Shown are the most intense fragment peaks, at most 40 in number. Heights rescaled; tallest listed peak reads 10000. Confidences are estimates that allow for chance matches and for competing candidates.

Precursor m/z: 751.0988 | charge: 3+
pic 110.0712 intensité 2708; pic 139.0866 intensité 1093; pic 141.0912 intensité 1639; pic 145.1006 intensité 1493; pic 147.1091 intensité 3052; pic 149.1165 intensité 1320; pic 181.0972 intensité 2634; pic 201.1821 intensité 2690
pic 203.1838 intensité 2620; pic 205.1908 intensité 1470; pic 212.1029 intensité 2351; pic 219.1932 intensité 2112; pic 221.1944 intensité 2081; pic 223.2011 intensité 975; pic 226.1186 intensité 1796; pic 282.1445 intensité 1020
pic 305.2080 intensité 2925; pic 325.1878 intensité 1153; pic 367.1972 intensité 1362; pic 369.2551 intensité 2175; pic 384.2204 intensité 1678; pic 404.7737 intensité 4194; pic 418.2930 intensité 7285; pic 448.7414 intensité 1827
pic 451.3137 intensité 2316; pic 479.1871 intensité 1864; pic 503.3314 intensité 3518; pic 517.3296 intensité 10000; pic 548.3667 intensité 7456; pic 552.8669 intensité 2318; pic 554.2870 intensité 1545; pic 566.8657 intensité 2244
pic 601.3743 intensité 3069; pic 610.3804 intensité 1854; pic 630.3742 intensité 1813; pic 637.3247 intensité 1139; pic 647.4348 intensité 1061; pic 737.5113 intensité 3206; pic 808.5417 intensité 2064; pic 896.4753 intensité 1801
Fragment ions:
- imm H, 110.0712
- whole tag, 305.2080
- b4 2+, 384.2204
- b1, 418.2930
- b5 2+, 448.7414
- y1, 451.3137
- int. PDHE, 479.1871
- y2, 548.3667
- b7 2+, 554.2870
- b3, 630.3742
- b9-H2O 2+, 637.3247
- y3, 647.4348
- b5, 896.4753
Leading candidate: [iTRAQ8plex]-IPDHEPNPSVTIVPK[iTRAQ8plex] (confident, 99%)
PTMs: an iTRAQ 8-plex tag on the N-terminus and an iTRAQ 8-plex tag on K15
Precursor mass error: -3.9 ppm
Share of listed intensity explained: 35%
Bond coverage: 8 of 14
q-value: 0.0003
Protein match: Ribosome-binding protein 1 (RRBP1, A0A452FQ35)
Position in protein: 83-97
Measured neutral mass: 2250.275 Da

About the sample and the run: The sample was taken from Capra hircus. Sample details: strain: Anhui white goat; material: ovary; itraq mix: prepubertal and pubertal ovaries. Protein digestion was performed with trypsin. Mass spectrometer: Q Exactive HF.